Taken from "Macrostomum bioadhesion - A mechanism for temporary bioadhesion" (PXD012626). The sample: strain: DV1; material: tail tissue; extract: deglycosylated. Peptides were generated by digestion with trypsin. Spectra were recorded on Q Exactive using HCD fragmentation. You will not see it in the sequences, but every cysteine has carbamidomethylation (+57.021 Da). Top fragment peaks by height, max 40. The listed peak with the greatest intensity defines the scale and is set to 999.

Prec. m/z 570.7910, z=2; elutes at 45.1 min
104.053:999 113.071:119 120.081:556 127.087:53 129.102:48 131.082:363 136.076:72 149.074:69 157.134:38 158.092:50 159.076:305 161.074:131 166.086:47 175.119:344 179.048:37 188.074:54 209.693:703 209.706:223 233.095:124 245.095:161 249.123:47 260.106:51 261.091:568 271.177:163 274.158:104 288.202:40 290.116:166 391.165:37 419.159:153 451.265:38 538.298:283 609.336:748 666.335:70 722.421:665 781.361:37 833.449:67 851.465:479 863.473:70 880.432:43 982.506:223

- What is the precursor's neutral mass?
  1139.567 Da, which is the difference m/z − 1.00728 multiplied by 2.

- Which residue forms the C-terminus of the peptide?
  Arginine, symbol R.

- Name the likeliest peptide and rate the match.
  - SAMEIASYLR (near certain)

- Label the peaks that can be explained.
  104.053	imm M
609.336	y5
722.421	y6
261.091	int ME
851.465	y7
131.082	a2
175.119	y1
159.076	b2
538.298	y4
982.506	y8
290.116	b3
271.177	y2-NH3
419.159	b4
233.095	int ME-CO
136.076	imm Y
833.449	y7-H2O
158.092	y1-NH3
288.202	y2
451.265	y3
391.165	a4

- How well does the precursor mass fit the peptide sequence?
  Theory gives m/z 570.7895; the error is then +2.6 ppm.

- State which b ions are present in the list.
  b2, b3 and b4.

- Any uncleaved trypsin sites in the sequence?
  None present.

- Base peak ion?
  The peak at m/z 104.053 is imm M: the immonium ion of methionine.